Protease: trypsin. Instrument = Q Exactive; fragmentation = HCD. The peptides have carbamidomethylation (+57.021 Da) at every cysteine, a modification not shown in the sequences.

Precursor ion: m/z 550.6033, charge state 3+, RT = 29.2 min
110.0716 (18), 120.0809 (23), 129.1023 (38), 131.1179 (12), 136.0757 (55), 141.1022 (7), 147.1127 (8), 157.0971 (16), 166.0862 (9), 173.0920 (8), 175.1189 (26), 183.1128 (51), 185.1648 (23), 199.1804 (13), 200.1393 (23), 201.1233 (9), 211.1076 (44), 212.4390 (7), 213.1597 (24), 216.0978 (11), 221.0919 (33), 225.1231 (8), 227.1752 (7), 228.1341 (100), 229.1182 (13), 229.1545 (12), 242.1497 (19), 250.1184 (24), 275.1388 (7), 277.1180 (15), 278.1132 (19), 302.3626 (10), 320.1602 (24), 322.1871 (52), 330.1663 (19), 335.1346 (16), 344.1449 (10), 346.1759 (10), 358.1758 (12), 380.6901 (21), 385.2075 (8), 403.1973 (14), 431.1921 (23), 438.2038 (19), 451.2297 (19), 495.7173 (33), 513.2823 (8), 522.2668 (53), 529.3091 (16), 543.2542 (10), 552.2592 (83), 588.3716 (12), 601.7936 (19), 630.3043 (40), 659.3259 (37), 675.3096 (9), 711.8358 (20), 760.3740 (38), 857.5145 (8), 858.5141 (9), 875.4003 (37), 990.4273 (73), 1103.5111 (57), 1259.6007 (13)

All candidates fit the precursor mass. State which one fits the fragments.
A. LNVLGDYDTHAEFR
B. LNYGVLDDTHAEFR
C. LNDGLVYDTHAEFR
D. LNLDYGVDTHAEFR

The answer is B. Tally of matched b and y ions: 12 for A, 19 for B, 12 for C and 12 for D.

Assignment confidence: confident
Peak labels: 175.1189 y1 +R, 322.1871 y2 +F, 451.2297 y3 +E, 522.2668 y4 +A, 659.3259 y5 +H, 330.1663 y5++, 760.3740 y6 +T, 380.6901 y6++, 875.4003 y7 +D, 438.2038 y7++, 990.4273 y8 +D, 495.7173 y8++, 1103.5111 y9 +L, 552.2592 y9++, 601.7936 y10++ +V, 1259.6007 y11 +G, 630.3043 y11++, 711.8358 y12++ +Y, 228.1341 b2 +LN, 543.2542 y9-H2O++, 211.1076 b2-NH3, 431.1921 b4-NH3, 200.1393 a2, 129.1023 int GV-CO, 157.0971 int GV, 185.1648 int VL-CO, 201.1233 int LD-CO, 213.1597 int VL, 221.0919 int YG, 229.1182 int LD, 250.1184 int NY-CO, 277.1180 int EF, 278.1132 int NY, 320.1602 int YGV, 335.1346 int NYG, 344.1449 int LDD, 385.2075 int GVLD, 110.0716 Imm-H, 120.0809 Imm-F, 136.0757 Imm-Y